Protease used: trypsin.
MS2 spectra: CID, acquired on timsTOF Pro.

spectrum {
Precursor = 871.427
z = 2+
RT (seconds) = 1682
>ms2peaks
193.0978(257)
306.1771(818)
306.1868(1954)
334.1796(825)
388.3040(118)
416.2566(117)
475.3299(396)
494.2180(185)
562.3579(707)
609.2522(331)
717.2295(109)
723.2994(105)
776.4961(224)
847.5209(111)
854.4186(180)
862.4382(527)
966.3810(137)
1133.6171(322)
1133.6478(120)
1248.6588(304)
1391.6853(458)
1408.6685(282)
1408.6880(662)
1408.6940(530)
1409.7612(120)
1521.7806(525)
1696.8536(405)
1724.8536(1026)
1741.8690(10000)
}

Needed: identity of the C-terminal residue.
K (lysine).

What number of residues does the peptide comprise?
Peptide length = 14 residues.

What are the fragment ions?
- 475.3299: y4
- 562.3579: y5
- 776.4961: y7
- 1133.6171: y10
- 1248.6588: y11
- 1408.6685: y12
- 1521.7806: y13
- 334.1796: b2
- 494.2180: b3
- 609.2522: b4
- 966.3810: b7
- 1391.6853: y12-NH3
- 193.0978: a1
- 306.1771: a2
- 862.4382: precursor-H2O 2+
- 1741.8690: precursor
- 416.2566: internal-ISSK

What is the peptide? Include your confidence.
[+57.0215]-YIC[+57.0215]DNQDTISSKLK
Est. probability: 85%
Competing matches: anything else - 15%

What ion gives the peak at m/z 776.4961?
m/z 776.4961 corresponds to y7, i.e. the last 7 residues (TISSKLK), charge 1+.

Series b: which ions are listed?
b2, b3, b4 and b7.

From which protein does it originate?
Albumin (ALB, P02769, Bos taurus), residues 286 to 299.